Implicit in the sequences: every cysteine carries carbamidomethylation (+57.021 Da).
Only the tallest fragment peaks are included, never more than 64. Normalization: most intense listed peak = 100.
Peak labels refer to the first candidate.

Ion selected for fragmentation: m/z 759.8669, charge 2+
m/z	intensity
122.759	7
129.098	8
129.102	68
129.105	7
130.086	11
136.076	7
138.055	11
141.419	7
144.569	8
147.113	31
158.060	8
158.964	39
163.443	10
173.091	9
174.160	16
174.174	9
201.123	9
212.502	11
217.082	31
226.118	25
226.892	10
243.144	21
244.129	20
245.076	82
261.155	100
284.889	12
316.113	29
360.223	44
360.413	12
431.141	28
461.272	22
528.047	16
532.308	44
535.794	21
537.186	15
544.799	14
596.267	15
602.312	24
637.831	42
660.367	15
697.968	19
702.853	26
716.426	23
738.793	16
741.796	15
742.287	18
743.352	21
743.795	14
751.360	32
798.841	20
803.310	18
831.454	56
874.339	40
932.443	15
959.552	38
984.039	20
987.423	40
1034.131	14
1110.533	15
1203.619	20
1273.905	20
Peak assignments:
y1-H2O 129.102
y1-NH3 130.086
y1 147.113
int. AT 173.091
int. TV 201.123
a2 217.082
y2-H2O 243.144
y2-NH3 244.129
b2 245.076
y2 261.155
b3 316.113
y3 360.223
b4 431.141
y4 461.272
y5 532.308
y10-H2O++ 535.794
y10++ 544.799
y11++ 602.312
y12++ 637.831
y7 716.426
precursor-NH3++ 751.360
b7 803.310
y8 831.454
b8 874.339
y9 959.552
b9 987.423
y11 1203.619
Peptide candidates:
- DEADEKDAIATVNK: 99%
Modifications: none | Molecular formula: C62H103N17O27 | Calculated mass: 1517.7209 Da | Error: -1.1 ppm | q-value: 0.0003

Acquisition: Protease used: trypsin. Acquisition was done on Q Exactive HF.